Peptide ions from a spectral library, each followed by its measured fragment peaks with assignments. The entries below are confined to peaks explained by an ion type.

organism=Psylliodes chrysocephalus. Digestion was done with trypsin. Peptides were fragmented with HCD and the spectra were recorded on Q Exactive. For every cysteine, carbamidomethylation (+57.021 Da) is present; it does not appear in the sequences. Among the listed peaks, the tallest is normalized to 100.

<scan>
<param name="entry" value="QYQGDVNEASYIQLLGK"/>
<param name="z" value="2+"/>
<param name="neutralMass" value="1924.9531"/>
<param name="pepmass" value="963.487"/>
<m_z>136.076 147.112 186.123 204.134 242.151 264.134 274.118 275.102 292.129 301.114 315.128 317.218 400.180 402.177 403.161 420.187 430.303 460.180 541.330 558.361 574.226 575.211 671.445 673.289 674.275 808.911 809.412 834.511 916.376 917.365 921.543 954.482 992.575 1121.620 1235.661 1334.733 1350.597 1449.756 1506.782 1634.831</m_z>
<I>40 15 18 100 19 74 25 33 58 50 10 65 12 24 87 33 51 23 20 57 36 73 32 15 30 11 13 21 10 23 50 96 61 38 89 37 10 12 65 16</I>
<annotation>"immonium Y" "y1" "y2-H2O" "y2" "internal IQ" "a2" "b2-H2O" "b2-NH3" "b2" "internal QGD" "internal NEA" "y3" "internal QGDV" "b3-H2O" "b3-NH3" "b3" "y4" "b4-NH3" "y5-NH3" "y5" "b5-H2O" "b5-NH3" "y6" "b6-H2O" "b6-NH3" "y15-H2O²⁺" "y15-NH3²⁺" "y7" "b8-H2O" "b8-NH3" "y8" "precursor-H2O²⁺" "y9" "y10" "y11" "y12" "b12-H2O" "y13" "y14" "y15"</annotation>
</scan>
Match confidence: near certain, 99%